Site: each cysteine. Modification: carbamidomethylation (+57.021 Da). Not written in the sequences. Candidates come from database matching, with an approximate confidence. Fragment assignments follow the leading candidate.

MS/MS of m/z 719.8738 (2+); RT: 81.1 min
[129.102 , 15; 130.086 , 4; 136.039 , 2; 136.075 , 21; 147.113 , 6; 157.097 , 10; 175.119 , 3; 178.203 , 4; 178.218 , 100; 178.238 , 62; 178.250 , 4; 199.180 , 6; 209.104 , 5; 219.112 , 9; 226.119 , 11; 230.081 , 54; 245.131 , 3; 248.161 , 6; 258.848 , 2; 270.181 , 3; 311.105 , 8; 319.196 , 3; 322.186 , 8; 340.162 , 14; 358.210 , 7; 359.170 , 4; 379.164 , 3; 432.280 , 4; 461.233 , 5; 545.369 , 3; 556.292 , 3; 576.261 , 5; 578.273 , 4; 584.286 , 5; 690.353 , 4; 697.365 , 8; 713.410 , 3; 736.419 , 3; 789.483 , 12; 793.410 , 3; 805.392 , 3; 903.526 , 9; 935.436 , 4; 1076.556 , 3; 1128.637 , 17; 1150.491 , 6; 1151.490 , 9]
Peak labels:
147.113	y1
248.161	y2
319.196	y3
432.280	y4
545.369	y5
789.483	y7
903.526	y8
1128.637	y10
311.105	b2
129.102	y1-H2O
130.086	y1-NH3
136.075	imm(Y)
Peptide call: YM[Oxidation]PQNPFIIATK (0.99)
Modifications: oxidation on M2
Chemical formula: C67H103N15O18S
Theoretical neutral mass: 1437.7326 Da
Precursor mass error: +0.3 ppm
Share of listed intensity explained: 22%
Backbone bonds with an ion: 8 of 11
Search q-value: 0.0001
Order not shown by the fragments: Y1-M2, P3-Q4, P6-F7

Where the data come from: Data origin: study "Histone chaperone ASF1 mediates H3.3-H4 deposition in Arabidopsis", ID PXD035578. The specimen is from Arabidopsis thaliana. Sample conditions: strain: Col-0; method: IP-MS, 140 min gradient, Orbitrap. The peptides result from digestion with trypsin. Method used for fragmentation: HCD.